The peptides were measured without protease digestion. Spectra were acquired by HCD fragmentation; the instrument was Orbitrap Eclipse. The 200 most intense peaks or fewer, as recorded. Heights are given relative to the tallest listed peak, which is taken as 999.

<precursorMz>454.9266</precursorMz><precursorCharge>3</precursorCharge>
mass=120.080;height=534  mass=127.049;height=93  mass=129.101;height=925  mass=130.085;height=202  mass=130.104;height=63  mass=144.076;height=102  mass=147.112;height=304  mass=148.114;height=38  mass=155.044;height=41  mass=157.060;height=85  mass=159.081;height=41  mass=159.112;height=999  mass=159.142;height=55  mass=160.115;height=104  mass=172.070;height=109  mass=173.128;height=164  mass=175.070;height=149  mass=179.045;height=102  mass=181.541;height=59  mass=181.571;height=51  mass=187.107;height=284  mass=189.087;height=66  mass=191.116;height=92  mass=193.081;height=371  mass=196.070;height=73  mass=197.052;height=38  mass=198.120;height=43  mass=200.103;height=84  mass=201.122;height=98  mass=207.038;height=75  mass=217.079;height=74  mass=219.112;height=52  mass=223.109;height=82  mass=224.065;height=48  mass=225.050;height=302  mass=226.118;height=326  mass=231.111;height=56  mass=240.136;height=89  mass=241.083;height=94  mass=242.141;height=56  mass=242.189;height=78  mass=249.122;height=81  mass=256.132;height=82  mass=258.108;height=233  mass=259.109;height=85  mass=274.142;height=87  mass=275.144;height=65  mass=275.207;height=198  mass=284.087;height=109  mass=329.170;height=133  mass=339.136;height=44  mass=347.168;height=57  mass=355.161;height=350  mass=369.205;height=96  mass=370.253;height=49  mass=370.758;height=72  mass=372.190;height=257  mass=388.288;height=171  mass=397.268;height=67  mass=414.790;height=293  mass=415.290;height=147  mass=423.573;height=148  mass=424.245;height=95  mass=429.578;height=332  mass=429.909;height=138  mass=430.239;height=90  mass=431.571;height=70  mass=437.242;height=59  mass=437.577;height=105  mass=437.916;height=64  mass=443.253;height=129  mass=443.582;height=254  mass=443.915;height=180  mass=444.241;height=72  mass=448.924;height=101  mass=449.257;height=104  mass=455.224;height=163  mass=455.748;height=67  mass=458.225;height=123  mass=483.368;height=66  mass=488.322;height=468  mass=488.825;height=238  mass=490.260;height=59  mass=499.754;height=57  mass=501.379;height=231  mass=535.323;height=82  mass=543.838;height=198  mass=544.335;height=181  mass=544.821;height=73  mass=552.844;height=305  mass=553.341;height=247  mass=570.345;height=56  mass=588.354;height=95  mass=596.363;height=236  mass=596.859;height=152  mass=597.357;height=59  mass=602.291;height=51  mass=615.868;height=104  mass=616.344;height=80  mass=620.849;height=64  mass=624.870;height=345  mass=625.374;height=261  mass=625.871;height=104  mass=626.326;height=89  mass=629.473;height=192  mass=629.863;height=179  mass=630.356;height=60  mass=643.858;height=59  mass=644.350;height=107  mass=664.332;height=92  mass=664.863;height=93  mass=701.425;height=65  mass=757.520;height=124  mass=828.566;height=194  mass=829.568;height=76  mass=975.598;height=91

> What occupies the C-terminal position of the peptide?
K, that is, lysine.

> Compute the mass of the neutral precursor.
1361.758 Da, calculated as (m/z − 1.00728) × 3.

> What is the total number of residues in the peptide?
12 residues in total.

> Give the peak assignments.
120.080 [Imm-F], 129.101 [y1-H2O], 130.085 [y1-NH3], 130.104 [y1-H2O+i], 144.076 [a2], 147.112 [y1], 148.114 [y1+i], 155.044 [b2-NH3], 172.070 [b2], 231.111 [a3], 275.207 [y2], 370.758 [y6-NH3(2+)], 388.288 [y3], 414.790 [y7(2+)], 415.290 [y7(2+)+i], 448.924 [p-H2O(3+)], 449.257 [p-NH3(3+)], 483.368 [y4-H2O], 488.322 [y8(2+)], 488.825 [y8(2+)+i], 501.379 [y4], 543.838 [y9-H2O(2+)], 544.335 [y9-H2O(2+)+i], 552.844 [y9(2+)], 596.363 [y10(2+)], 615.868 [y11-H2O(2+)], 616.344 [y11-NH3(2+)], 624.870 [y11(2+)], 625.374 [y11(2+)+i], 625.871 [y11(2+)+2i], 629.473 [y5], 757.520 [y6], 828.566 [y7], 829.568 [y7+i]

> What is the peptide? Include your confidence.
{"NGSEFAQKLLKK": 0.99}

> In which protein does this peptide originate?
Extracellular glycoprotein lacritin (LACRT, Q9GZZ8), residues 119 to 130.

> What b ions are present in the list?
b2.

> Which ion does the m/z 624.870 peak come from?
The peak at m/z 624.870 is y11(2+): the last 11 residues (GSEFAQKLLKK), charge 2+.